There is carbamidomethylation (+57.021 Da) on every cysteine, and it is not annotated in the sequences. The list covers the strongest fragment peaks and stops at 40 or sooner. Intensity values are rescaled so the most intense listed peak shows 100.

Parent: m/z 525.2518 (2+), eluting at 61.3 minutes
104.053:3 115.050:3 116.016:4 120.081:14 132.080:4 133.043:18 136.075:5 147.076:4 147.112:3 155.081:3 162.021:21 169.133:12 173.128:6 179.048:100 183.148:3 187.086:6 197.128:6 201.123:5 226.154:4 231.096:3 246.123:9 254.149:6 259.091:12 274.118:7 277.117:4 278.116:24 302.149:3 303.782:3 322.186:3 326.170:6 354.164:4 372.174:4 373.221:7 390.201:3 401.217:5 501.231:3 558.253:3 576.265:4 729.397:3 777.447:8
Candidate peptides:
1) EEIFGPVMQ [0.99]
Modified residues: none | Molecular formula: C47H72N10O15S | Monoisotopic mass: 1048.4899 Da | Error: -0.8 ppm | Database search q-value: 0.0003
Ions assigned: y1 = 147.076 | y2 = 278.116 | b2 = 259.091 | b3 = 372.174 | b5 = 576.265 | b3-H2O = 354.164 | b4-H2O = 501.231 | b5-H2O = 558.253 | a2 = 231.096 | internal-GPV = 254.149 | internal-FGP = 302.149 | internal-EIF = 390.201 | internal-FGPV = 401.217 | imm M = 104.053 | imm F = 120.081

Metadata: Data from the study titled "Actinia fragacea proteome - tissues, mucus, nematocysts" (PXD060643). The sample material stems from Actinia fragacea. Experimental condition: extract: SDT buffer protein extract, trypsin digest. enzyme=trypsin. Peptides were fragmented with HCD and the spectra were recorded on Q Exactive HF.